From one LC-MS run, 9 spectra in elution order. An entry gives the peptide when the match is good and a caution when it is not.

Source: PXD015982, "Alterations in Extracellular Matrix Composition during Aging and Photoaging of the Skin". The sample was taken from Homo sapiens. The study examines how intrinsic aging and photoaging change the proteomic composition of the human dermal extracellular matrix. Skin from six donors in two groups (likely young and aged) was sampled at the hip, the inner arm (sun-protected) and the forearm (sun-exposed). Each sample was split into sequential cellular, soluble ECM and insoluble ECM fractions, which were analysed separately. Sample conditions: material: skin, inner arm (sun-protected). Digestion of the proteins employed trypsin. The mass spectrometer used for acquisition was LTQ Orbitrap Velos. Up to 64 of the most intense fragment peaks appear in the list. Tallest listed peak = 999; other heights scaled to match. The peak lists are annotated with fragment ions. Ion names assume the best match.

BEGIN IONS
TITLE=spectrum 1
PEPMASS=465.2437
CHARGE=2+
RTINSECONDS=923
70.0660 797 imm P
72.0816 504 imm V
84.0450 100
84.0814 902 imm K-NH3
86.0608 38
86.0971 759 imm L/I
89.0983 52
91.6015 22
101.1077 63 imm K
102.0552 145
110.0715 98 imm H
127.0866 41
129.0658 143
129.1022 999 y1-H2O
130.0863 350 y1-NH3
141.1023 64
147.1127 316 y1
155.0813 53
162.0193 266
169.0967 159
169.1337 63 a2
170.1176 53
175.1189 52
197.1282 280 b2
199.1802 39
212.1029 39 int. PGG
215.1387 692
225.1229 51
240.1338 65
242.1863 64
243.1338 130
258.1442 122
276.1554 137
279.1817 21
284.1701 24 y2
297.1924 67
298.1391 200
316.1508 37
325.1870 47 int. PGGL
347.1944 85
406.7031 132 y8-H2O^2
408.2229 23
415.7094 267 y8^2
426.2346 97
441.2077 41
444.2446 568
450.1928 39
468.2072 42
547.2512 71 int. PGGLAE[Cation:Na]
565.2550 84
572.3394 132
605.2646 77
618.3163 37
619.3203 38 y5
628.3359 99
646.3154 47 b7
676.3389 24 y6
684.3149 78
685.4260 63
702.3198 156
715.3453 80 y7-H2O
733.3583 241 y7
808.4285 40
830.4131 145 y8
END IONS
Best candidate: VPGGLAEHK with a sodium ion in place of a proton (+21.982 Da) (unlocalised), 90%

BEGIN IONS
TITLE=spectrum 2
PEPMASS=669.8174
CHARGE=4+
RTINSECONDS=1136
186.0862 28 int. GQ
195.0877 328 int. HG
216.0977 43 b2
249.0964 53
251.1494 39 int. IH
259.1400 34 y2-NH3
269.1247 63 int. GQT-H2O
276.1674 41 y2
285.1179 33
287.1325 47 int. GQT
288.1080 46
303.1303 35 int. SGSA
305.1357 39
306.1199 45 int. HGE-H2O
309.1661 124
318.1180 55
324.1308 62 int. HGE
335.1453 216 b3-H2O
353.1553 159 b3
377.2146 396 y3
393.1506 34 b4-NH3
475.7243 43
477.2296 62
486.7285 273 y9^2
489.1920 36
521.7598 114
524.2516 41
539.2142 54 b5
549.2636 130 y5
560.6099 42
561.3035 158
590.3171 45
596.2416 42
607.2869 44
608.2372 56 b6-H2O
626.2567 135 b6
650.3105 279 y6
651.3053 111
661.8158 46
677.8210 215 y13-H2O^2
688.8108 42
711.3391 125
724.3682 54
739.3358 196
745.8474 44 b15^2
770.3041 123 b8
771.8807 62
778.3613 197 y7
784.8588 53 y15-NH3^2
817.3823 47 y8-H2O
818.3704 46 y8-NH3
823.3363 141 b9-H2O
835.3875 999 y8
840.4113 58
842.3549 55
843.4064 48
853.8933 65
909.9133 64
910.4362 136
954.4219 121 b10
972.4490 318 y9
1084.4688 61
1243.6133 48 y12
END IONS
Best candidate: SQHGESGSAIHGRQ[Deamidated]GTIHGQTGDTTR, 85%

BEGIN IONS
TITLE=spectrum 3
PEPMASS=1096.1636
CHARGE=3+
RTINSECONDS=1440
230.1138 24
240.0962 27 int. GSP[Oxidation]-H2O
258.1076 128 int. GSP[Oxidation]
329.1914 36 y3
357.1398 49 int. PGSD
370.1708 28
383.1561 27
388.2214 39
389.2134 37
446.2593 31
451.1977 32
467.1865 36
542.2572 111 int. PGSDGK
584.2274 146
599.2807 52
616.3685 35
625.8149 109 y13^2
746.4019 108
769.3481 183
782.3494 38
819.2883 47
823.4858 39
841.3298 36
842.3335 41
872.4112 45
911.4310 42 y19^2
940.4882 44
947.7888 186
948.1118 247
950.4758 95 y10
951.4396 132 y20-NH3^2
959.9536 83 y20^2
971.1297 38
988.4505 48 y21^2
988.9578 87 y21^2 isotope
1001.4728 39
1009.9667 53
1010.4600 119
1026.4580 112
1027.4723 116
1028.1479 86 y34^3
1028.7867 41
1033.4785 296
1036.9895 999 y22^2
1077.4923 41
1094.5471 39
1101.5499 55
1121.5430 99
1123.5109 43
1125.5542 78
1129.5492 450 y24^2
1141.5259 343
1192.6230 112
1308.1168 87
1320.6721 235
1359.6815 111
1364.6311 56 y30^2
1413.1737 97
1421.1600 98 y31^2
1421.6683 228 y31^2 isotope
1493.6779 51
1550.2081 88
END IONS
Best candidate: GM[Oxidation]PGSP[Oxidation]GGPGSDGKPGPP[Oxidation]GSQGESGRP[Oxidation]GPP[Oxidation]GPSGPR, 20%; or GMP[Oxidation]GSP[Oxidation]GGPGSDGKPGPP[Oxidation]GSQGESGRP[Oxidation]GP[Oxidation]PGPSGPR, 15%

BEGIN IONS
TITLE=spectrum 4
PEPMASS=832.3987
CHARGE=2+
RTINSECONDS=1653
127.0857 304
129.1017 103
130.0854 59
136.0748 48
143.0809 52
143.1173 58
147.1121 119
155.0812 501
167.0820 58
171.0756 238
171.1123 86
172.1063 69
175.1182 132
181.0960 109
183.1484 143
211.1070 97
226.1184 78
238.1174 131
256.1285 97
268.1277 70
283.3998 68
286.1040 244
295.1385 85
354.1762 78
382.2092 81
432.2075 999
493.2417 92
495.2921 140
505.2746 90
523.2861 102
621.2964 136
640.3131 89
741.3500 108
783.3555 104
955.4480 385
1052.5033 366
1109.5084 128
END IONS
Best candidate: unknown

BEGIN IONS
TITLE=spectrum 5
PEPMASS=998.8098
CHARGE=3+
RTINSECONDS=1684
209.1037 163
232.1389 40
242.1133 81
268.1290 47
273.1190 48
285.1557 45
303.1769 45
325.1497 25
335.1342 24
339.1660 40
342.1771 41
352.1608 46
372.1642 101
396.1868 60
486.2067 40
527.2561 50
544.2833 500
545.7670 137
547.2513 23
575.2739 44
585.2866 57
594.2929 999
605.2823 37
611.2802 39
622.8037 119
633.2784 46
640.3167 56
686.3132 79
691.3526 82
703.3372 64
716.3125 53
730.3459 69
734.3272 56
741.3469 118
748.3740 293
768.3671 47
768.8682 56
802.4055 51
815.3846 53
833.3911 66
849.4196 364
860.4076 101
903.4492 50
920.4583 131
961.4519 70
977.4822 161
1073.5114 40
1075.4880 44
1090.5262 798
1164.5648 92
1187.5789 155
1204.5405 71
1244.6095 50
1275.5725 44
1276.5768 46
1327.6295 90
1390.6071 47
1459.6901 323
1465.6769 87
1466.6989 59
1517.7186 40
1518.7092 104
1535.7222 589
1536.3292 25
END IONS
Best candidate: unassigned

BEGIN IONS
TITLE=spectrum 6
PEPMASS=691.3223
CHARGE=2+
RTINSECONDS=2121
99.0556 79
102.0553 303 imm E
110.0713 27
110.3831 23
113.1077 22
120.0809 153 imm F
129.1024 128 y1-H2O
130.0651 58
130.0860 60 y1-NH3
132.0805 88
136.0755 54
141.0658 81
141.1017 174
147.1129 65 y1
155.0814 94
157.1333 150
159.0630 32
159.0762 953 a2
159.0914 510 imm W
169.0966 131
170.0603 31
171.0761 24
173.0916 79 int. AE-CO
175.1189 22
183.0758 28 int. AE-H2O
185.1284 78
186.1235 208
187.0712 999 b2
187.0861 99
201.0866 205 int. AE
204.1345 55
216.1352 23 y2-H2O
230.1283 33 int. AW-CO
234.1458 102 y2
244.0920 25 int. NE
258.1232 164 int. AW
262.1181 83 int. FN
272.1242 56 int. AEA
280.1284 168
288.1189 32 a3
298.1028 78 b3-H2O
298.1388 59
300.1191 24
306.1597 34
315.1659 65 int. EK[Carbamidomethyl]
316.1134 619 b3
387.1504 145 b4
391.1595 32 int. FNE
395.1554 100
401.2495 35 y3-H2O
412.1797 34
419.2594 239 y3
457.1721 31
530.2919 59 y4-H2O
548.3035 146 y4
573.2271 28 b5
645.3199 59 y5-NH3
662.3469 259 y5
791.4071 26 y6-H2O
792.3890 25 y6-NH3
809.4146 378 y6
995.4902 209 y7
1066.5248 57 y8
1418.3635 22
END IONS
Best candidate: DAEAWFNEK[Carbamidomethyl]SK, 75%

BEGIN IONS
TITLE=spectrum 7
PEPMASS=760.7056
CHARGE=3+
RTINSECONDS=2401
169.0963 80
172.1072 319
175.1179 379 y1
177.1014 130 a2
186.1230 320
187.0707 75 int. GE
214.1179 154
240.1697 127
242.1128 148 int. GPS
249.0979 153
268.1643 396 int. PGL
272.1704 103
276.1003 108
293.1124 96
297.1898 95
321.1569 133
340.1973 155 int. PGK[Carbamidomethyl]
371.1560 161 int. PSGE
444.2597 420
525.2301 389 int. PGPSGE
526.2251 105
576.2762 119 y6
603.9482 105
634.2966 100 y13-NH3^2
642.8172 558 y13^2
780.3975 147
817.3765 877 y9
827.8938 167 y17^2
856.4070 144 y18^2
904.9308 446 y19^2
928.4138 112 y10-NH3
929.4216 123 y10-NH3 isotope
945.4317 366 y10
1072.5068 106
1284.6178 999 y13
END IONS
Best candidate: GFPGLPGPSGEPGK[Carbamidomethyl]QGPSGASGER, 40%

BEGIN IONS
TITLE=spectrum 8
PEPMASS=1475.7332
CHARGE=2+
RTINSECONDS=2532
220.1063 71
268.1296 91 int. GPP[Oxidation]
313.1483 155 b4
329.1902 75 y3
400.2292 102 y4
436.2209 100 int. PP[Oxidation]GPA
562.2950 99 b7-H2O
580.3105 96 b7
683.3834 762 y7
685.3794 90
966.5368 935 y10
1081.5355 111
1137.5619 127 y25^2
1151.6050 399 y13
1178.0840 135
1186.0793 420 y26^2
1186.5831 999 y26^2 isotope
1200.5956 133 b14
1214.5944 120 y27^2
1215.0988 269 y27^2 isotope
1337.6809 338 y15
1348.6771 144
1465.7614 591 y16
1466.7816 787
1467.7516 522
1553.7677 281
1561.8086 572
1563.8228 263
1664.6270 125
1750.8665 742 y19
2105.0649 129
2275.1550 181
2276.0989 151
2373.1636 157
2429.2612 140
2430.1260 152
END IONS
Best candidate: GPTGPIGPP[Oxidation]GPAGQP[Oxidation]GDKGEGGAP[Oxidation]GLP[Oxidation]GIAGPR, 35%

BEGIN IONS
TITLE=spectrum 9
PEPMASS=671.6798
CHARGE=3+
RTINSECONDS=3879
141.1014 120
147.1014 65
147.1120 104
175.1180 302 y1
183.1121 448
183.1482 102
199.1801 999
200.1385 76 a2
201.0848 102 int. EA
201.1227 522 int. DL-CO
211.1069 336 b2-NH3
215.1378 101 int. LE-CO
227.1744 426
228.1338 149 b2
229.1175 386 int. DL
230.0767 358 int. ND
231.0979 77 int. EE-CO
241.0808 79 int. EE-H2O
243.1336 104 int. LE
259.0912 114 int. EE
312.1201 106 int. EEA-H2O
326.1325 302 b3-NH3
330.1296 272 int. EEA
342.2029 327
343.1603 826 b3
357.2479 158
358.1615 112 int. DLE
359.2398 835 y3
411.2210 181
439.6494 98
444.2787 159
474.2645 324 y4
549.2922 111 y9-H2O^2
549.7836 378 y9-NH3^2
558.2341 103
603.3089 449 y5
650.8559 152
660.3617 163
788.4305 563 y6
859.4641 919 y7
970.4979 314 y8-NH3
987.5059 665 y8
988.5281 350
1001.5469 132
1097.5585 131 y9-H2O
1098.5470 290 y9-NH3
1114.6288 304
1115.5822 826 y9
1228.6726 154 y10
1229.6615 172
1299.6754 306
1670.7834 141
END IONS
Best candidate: LNDLEEALQQAK[Carbamidomethyl]EDLAR, 75%